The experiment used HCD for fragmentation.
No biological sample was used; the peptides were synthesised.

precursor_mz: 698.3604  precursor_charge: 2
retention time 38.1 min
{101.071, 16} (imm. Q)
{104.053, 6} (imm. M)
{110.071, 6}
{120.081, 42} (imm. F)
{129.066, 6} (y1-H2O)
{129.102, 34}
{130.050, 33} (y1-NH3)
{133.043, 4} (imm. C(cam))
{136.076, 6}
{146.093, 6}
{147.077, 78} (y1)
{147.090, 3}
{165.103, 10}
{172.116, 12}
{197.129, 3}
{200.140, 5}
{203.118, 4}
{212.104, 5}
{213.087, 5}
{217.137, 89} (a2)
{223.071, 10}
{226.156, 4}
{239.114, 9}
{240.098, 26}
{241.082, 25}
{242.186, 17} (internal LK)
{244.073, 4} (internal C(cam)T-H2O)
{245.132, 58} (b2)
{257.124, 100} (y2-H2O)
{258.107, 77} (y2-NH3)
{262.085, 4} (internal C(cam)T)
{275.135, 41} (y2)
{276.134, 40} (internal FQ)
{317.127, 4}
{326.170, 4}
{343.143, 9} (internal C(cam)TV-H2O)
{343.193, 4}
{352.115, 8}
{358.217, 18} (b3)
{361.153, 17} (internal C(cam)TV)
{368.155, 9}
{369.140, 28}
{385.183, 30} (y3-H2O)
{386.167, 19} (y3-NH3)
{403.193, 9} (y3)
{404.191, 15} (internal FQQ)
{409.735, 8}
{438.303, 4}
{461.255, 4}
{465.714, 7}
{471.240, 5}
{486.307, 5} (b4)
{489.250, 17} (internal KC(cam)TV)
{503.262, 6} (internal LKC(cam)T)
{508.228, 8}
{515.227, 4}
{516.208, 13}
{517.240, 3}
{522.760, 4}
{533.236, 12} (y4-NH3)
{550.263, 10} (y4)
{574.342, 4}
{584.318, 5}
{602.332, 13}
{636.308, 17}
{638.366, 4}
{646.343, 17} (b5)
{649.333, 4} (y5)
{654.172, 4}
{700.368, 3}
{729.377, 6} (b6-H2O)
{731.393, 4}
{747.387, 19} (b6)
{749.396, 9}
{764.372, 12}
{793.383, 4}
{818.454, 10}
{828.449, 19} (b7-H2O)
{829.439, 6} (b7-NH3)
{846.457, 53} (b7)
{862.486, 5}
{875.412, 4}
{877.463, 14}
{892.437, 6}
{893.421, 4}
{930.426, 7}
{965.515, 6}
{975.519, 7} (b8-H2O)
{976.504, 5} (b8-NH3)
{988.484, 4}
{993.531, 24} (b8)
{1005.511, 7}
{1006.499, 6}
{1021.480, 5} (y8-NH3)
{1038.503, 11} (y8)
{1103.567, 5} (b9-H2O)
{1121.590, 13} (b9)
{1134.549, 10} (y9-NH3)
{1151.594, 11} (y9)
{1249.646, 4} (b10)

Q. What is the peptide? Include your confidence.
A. MLLKC(cam)TVFQQQ, near certain, 99%

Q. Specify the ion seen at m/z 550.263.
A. Assignment for m/z 550.263: y4, i.e. the last 4 residues (FQQQ), charge 1+.

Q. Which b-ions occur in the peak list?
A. b2, b3, b4, b5, b6, b7, b8, b9 and b10.